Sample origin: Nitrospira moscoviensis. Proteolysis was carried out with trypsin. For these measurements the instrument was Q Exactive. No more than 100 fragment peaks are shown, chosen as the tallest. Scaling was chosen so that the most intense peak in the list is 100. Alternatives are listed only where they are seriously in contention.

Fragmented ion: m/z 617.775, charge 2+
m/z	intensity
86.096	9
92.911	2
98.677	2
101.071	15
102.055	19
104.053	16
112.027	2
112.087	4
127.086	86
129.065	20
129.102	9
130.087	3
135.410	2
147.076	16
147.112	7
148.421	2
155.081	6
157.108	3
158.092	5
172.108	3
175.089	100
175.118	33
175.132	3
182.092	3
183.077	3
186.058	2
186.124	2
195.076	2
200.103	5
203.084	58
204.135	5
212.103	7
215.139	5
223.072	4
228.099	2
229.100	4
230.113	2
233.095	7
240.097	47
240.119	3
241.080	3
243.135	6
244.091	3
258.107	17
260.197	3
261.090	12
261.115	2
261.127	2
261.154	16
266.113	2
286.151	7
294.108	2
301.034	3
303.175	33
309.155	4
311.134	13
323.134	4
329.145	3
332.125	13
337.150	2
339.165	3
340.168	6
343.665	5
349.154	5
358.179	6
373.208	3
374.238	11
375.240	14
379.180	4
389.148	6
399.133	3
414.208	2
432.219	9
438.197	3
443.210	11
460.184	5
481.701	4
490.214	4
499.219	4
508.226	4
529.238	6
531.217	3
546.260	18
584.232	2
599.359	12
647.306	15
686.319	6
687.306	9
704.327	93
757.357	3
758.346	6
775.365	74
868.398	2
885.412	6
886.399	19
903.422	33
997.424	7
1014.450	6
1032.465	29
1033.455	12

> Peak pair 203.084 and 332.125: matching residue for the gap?
The two peaks differ by 129.041; this matches glutamate (E), residue mass 129.043.

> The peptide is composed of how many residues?
It has 11 residues.

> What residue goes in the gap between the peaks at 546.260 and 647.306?
The residue mass of threonine (T) is 101.048, which matches the gap of 101.046.

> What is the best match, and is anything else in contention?
AMEQAGTNEQR
Match confidence: 99%

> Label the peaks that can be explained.
175.089 [a2]; 704.327 [y6]; 775.365 [y7]; 203.084 [b2]; 240.097 [EQ-H2O internal]; 903.422 [y8]; 175.118 [y1]; 303.175 [y2]; 1032.465 [y9]; 129.065 [AG internal]; 102.055 [Imm-E]; 886.399 [y8-NH3]; 546.260 [y4]; 258.107 [EQ internal]; 104.053 [Imm-M]; 101.071 [Imm-Q]; 647.306 [y5]; 332.125 [b3]; 311.134 [EQA-H2O internal]; 261.090 [ME internal]; 443.210 [y8-H2O 2+]; 432.219 [y3]; 687.306 [y6-NH3]; 212.103 [AGT-H2O internal]; 286.151 [y2-NH3]; 233.095 [ME-CO internal]; 885.412 [y8-H2O]; 389.148 [MEQ internal]; 686.319 [y6-H2O]; 529.238 [y4-NH3]; 1014.450 [y9-H2O]; 343.665 [y6-H2O 2+]; 460.184 [b4]; 200.103 [QA internal]; 158.092 [y1-NH3]; 379.180 [y7-H2O 2+]; 112.087 [Imm-R-NH3]; 508.226 [y9-NH3 2+]; 329.145 [EQA internal]; 244.091 [NE internal]; 757.357 [y7-H2O]; 157.108 [y1-H2O]; 531.217 [b5]; 172.108 [QA-CO internal]; 414.208 [y3-H2O]; 230.113 [AGT internal]

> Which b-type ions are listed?
b2, b3, b4 and b5.

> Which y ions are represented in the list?
y1, y2, y3, y4, y5, y6, y7, y8 and y9.